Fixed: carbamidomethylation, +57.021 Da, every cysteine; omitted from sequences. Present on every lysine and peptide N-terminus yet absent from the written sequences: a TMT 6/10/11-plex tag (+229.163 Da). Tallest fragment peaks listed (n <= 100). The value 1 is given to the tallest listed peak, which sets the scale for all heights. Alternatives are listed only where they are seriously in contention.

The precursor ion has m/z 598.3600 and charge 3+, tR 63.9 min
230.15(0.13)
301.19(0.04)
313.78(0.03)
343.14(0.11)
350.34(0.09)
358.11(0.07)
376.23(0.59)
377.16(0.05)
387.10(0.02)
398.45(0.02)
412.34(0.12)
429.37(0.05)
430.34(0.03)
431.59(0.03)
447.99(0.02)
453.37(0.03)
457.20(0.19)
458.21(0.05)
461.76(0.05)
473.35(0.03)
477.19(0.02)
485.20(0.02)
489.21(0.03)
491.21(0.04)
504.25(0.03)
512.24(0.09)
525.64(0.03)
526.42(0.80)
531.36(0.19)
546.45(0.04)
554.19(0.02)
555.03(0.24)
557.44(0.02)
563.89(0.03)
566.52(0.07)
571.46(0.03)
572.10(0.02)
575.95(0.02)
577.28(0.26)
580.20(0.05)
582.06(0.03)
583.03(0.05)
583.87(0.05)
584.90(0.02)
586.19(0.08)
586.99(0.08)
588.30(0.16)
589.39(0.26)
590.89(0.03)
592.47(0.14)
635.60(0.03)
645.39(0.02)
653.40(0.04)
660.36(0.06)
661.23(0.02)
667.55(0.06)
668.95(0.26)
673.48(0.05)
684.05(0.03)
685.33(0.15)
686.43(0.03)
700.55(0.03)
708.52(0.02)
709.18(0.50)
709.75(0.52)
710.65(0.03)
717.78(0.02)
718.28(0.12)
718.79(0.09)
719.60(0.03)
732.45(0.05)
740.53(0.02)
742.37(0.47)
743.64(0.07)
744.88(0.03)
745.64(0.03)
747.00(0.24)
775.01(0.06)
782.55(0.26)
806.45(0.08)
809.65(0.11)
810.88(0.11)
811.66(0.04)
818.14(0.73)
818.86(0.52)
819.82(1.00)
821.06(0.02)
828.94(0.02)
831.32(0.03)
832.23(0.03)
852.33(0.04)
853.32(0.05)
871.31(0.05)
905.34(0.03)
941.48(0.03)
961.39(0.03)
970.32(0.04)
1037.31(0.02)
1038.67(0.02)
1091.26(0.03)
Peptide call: AGVPLRVEGPPDK
How sure: 99%
Mods: only the fixed ones
Error: -1.7 ppm
Explained intensity: 41%
Taxon: Mus musculus
Measured neutral mass: 1792.058 Da
Residues the ladder does not order: P4-R6
Explained peaks: {"376.23": "y1", "491.21": "y2", "588.30": "y3", "685.33": "y4", "343.14": "y4 2+", "742.37": "y5", "668.95": "y10 2+", "718.28": "y11 2+", "747.00": "y12 2+", "301.19": "b1", "358.11": "b2", "457.20": "b3", "412.34": "b6 2+", "461.76": "b7 2+", "526.42": "b8 2+", "555.03": "b9 2+", "709.75": "b12 2+", "806.45": "b6-NH3", "592.47": "parent-H2O 3+", "377.16": "y1 isotope", "458.21": "b3 isotope", "686.43": "y4 isotope"}

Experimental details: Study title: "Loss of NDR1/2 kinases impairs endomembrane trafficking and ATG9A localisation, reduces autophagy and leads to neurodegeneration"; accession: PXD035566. Derived from Mus musculus. Conditions of this sample: strain: C57BL/6J background; material: hippocampus; time: postnatal day 20; extract: total proteome (phospho-enrichment flow-through), high-pH reversed-phase fraction; tmt mix: 5 control and 5 Ndr1/2 double knockout hippocampi; fraction: high-pH fraction 4. Digestion protease: trypsin. Measured on Orbitrap Eclipse (CID). The fragment scans are low resolution (about ±0.5 m/z).